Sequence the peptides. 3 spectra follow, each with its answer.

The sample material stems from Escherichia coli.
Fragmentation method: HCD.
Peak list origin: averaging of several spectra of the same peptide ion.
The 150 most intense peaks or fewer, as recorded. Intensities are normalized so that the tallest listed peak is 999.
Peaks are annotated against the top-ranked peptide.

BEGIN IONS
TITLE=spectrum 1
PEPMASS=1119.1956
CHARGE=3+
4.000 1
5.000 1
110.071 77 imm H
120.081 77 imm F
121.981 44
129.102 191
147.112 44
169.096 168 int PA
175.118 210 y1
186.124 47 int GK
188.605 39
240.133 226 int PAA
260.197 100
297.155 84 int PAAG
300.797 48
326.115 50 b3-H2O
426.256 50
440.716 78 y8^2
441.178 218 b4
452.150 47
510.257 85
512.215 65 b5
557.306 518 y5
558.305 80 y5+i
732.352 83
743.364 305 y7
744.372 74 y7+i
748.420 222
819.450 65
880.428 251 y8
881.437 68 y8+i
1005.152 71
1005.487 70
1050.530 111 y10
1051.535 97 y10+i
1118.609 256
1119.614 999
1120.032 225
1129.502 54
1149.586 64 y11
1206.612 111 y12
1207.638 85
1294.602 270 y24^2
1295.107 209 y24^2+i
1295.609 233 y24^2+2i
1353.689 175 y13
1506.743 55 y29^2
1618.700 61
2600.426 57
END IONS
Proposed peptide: C[Pyro-carbamidomethyl]TVPAAGKPSFTLADNEMEFGVGIHGEPGIDR, probability 0.90

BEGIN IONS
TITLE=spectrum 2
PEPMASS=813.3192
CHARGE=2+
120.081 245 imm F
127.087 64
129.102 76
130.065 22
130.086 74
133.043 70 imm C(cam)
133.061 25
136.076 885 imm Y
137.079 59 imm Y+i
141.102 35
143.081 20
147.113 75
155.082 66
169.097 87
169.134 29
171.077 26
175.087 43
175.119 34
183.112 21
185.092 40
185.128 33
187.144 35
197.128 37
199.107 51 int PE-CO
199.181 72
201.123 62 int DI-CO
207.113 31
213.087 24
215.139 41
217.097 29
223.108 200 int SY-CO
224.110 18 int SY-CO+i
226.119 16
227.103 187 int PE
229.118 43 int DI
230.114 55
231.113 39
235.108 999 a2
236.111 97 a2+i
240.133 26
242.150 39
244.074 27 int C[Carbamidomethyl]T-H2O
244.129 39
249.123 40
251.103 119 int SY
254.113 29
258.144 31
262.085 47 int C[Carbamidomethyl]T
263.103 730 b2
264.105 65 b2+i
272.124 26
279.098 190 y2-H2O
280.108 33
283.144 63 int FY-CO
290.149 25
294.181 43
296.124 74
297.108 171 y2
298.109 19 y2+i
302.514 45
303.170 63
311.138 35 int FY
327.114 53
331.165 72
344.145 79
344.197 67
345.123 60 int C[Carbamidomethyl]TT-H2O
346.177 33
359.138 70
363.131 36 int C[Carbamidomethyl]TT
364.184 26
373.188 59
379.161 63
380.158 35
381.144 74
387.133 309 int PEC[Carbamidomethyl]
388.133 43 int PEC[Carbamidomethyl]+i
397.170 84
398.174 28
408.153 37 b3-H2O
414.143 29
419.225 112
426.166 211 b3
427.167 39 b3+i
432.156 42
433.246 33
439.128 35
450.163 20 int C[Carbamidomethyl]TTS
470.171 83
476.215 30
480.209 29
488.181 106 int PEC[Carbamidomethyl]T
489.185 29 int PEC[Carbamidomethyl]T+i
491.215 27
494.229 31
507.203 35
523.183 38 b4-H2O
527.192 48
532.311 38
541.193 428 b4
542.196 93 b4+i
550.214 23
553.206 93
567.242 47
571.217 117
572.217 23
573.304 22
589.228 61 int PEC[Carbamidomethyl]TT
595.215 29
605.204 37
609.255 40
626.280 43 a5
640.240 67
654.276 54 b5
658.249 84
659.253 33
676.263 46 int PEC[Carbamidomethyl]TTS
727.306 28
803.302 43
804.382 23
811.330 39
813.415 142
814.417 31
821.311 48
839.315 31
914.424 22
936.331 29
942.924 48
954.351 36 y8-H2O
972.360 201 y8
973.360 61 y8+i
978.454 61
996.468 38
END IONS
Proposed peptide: DFYDIPEC[Carbamidomethyl]TTSYD, probability 0.90

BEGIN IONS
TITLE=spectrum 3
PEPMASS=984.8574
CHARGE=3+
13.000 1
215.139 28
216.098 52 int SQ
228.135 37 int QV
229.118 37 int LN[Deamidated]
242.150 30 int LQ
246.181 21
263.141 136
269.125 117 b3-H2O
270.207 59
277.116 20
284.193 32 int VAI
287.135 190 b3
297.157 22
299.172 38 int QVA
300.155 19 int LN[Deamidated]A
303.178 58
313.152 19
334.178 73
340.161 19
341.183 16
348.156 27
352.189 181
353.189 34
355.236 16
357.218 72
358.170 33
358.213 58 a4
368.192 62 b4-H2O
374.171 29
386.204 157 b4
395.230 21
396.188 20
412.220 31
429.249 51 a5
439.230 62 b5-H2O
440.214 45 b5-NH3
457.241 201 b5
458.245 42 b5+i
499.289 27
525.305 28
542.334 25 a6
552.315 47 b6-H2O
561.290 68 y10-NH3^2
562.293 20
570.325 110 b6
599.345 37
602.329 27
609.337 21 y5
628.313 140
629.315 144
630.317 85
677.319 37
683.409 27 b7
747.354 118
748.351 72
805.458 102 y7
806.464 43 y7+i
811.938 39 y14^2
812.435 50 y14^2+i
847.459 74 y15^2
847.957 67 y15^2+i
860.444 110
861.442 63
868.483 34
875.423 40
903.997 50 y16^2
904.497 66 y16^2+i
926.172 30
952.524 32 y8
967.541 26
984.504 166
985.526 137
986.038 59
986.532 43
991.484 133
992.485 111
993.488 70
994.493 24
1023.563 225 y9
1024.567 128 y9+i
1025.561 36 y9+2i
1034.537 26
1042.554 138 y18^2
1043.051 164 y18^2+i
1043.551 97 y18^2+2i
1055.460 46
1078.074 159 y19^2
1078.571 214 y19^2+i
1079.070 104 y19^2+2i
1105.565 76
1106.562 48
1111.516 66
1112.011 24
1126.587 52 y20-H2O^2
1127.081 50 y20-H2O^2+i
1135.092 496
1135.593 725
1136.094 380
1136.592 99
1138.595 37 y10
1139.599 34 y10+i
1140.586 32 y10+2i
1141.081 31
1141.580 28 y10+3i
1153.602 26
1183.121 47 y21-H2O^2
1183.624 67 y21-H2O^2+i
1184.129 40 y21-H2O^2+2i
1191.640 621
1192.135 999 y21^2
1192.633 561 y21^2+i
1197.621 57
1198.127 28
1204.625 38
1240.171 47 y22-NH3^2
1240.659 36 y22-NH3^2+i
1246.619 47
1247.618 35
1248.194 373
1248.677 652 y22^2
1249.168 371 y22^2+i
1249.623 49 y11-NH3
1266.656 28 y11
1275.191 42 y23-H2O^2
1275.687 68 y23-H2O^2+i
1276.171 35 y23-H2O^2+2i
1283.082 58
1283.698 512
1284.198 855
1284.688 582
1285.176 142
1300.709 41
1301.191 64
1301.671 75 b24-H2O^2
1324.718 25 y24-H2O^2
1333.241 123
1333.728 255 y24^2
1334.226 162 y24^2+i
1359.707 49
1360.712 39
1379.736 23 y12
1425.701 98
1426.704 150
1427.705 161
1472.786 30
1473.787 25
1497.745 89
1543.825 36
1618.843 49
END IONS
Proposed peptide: ASQVAILN[Deamidated]ANYIASRLQDAFPVLYTGR, probability 0.98